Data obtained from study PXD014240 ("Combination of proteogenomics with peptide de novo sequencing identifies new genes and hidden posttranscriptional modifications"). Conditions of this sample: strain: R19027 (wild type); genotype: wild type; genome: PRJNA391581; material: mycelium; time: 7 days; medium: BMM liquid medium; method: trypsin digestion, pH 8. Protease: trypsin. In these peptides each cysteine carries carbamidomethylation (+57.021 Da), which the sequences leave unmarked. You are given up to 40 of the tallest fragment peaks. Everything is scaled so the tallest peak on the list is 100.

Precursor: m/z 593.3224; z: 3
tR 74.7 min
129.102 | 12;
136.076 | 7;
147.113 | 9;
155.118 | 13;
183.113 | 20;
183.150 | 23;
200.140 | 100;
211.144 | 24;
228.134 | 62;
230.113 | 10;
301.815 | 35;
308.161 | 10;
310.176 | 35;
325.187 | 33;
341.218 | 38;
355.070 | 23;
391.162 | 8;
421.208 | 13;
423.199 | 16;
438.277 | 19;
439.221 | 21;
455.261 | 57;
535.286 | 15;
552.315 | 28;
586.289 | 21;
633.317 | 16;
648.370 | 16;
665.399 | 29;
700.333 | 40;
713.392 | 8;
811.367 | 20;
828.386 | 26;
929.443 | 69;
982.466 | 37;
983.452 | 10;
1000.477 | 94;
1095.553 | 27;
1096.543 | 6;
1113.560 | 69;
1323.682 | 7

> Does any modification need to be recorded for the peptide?
No, none.

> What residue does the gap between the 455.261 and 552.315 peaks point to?
With a residue mass of 97.053, proline (P) matches the gap of 97.054.

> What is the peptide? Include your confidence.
{"NLINPLIATQNFEYK": "high, 99%"}

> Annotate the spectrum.
y1-H2O	129.10
immonium Y	136.08
y1	147.11
internal PL-CO	183.15
a2	200.14
internal PL	211.14
b2	228.13
internal TQ	230.11
y2	310.18
internal INP	325.19
b3	341.22
internal NFE	391.16
y3-H2O	421.21
y3	439.22
b4	455.26
b5-NH3	535.29
b5	552.32
y4	586.29
b6-NH3	648.37
b6	665.40
y5	700.33
y6-NH3	811.37
y6	828.39
y7	929.44
y8-H2O	982.47
y8-NH3	983.45
y8	1000.48
y9-H2O	1095.55
y9-NH3	1096.54
y9	1113.56
y11	1323.68

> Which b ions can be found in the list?
b2, b3, b4, b5 and b6.

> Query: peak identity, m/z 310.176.
m/z 310.176 corresponds to y2, i.e. the last 2 residues (YK), charge 1+.

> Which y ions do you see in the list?
y1, y2, y3, y4, y5, y6, y7, y8, y9 and y11.